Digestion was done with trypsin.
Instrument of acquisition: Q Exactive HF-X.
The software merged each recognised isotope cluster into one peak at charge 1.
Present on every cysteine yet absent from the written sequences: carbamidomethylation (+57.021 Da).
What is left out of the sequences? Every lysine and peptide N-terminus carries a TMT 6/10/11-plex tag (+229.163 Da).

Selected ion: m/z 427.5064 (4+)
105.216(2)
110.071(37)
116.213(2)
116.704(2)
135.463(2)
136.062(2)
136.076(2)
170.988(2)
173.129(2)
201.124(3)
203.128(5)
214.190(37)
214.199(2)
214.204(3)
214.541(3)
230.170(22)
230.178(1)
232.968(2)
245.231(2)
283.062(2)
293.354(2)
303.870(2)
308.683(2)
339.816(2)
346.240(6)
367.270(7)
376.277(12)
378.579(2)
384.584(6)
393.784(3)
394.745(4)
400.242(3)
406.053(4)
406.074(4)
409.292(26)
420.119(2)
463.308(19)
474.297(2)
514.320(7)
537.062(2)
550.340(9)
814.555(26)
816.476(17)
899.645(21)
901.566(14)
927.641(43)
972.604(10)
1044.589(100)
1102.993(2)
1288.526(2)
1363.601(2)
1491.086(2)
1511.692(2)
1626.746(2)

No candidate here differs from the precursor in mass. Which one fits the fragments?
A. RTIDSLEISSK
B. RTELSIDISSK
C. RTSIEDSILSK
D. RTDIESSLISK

B, which is RTELSIDISSK.

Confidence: 99%
Matched peaks: 230.17 = cleaved tag, 308.68 = b3(2+), 376.28 = y1, 463.31 = y2, 550.34 = y3, 816.48 = b5, 1044.59 = b7